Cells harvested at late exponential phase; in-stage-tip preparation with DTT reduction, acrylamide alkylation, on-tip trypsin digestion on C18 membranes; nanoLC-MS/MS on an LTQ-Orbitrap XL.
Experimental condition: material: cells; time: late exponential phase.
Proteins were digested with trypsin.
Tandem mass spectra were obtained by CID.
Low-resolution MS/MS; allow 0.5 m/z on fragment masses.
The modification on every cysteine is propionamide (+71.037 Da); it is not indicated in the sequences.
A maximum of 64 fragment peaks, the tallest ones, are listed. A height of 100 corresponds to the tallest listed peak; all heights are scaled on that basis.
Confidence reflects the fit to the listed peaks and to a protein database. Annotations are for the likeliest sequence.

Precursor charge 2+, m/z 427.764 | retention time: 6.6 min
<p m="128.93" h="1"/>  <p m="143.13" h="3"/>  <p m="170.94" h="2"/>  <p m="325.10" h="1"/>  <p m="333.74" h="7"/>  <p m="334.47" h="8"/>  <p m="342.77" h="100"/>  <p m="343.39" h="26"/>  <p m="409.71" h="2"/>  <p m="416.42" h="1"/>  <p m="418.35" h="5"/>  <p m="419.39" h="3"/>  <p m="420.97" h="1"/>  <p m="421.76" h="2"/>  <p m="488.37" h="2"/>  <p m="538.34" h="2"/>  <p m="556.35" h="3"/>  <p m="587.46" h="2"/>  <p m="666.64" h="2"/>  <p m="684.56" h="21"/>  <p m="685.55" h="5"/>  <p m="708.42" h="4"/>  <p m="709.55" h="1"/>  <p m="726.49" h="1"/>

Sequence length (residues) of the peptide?
The peptide is 8 residues long.

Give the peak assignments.
143.13 [a2] | 342.77 [y6^2+] | 587.46 [y5] | 684.56 [y6] | 685.55 [y6 13C] | 708.42 [b7] | 709.55 [b7 13C]

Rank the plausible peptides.
GLPVRGQK, 0.99

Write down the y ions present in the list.
y5 and y6.

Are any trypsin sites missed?
Total missed: 1 (after R5).

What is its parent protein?
Small ribosomal subunit protein uS13 (rpsM, A0A4P9C8H4), residues 95 to 102.